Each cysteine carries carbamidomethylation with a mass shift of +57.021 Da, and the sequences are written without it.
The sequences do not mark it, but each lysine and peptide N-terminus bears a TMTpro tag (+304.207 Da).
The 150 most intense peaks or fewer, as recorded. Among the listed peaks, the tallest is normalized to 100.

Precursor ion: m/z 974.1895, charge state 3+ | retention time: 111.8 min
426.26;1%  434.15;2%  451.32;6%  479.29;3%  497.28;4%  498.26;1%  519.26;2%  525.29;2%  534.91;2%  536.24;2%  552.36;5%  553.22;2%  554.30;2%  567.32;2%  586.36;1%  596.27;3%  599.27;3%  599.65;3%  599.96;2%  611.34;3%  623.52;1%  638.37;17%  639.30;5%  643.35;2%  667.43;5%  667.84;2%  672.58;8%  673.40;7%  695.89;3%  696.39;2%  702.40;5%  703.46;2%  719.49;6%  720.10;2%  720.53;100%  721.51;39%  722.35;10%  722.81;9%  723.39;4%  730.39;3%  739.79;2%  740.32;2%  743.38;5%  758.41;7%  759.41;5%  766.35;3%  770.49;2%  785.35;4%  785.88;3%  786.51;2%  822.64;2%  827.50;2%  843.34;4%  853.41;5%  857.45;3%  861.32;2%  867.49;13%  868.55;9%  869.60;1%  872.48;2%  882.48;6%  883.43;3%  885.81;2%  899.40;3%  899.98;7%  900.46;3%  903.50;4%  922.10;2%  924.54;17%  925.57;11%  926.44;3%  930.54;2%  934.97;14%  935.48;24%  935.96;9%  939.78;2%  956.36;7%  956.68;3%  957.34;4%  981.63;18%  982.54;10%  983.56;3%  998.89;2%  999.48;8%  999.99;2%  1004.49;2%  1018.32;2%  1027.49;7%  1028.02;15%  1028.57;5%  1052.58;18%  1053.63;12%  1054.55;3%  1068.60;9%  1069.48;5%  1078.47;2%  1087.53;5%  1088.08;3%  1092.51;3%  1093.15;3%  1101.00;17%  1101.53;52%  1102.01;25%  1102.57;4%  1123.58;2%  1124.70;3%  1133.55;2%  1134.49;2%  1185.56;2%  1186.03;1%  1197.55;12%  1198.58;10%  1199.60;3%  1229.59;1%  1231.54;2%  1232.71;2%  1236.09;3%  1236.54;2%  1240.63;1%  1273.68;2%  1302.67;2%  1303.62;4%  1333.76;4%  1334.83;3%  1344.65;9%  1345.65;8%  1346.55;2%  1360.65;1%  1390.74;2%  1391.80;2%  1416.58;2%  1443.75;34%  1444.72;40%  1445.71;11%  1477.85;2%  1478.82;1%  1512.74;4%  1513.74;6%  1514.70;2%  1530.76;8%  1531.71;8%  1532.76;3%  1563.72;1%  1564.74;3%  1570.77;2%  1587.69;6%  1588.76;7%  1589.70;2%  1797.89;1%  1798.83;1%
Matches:
* DFAPFWEFVSGPLAAGGFPATK 99%
PTMs: only the fixed ones
Formula: C129[13C]14H204N26[15N]4O35
Error: +0.4 ppm
Intensity explained: 54%
Bond coverage: 17 of 21
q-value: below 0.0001
From protein: Putative secreted alkaline phosphatase (KY5_0421, A0A291Q135)
Location: 440-461
Residues whose order the peaks leave open: D1-F2, P4-F5, P12-L13, P19-A20
Annotated peaks: 720.53: y4 | 1101.53: b18 2+ | 721.51: y4 isotope | 1443.75: b9 | 981.63: y7 | 1052.58: y8 | 924.54: y6 | 638.37: b3 | 934.97: b14 2+ | 867.49: y5 | 1197.55: b7 | 1053.63: y8 isotope | 925.57: y6 isotope | 1198.58: b7 isotope | 982.54: y7 isotope | 1068.60: b6 | 1344.65: b8 | 868.55: y5 isotope | 1531.71: b10 isotope | 1530.76: b10 | 1345.65: b8 isotope | 1588.76: b11 isotope | 1027.49: b17 2+ | 882.48: b5 | 1587.69: b11 | 451.32: y1 | 1069.48: b6 isotope | 639.30: b3 isotope | 667.43: y11 2+ | 552.36: y2 | 1333.76: y11 | 1512.74: b10-H2O | 883.43: b5 isotope | 695.89: y12 2+ | 1334.83: y11 isotope | 1477.85: y13 | 1123.58: y9 | 1390.74: y12 | 567.32: b2 | 553.22: y2 isotope | 1391.80: y12 isotope | 1478.82: y13 isotope | 1798.83: b13 isotope | 1797.89: b13

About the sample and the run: Material from Streptomyces formicae was analysed. Sample details: material: whole-cell biomass; medium: SFM agar; time: 5 days growth. Digestion enzyme: trypsin. Fragmentation by CID; spectra measured on Orbitrap Eclipse. MS2 resolution: low (0.5 m/z tolerance).